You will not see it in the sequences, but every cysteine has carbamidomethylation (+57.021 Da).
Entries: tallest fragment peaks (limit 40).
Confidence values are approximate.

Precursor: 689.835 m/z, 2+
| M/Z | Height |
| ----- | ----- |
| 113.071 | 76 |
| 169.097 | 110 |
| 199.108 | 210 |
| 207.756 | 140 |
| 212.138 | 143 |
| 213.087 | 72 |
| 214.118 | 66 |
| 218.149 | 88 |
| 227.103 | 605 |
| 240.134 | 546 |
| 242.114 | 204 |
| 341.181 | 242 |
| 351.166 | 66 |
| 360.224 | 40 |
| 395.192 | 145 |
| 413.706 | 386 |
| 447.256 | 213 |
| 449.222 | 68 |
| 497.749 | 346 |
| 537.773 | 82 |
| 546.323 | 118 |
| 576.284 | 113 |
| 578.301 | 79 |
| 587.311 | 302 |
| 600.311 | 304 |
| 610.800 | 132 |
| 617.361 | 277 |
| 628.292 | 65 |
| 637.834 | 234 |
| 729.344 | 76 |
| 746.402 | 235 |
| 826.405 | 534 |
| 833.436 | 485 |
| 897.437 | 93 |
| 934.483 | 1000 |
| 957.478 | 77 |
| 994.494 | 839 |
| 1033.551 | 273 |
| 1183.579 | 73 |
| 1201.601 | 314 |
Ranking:
- SAPEPAPEPAGEAR (probable, 90%)
Modified residues: none
Elemental formula: C58H91N17O22
Theoretical neutral mass: 1377.6525 Da
Matched intensity: 31%
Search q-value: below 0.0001
Source protein: endopeptidase La (RAM_06315, A0A9R0NSC4)
Position in protein: 13-26
Organism: Amycolatopsis mediterranei
Identified fragments: y6 (600.311), y7 (729.344), y8 (826.405), y8^2 (413.706), y9 (897.437), y9^2 (449.222), y10 (994.494), y10^2 (497.749), y12^2 (610.800), int APEP (395.192)

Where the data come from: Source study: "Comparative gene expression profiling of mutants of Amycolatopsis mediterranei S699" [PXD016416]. The biological material was derived from Amycolatopsis mediterranei S699. The sample: material: cells. Digestion of the proteins employed trypsin. Instrument | Q Exactive.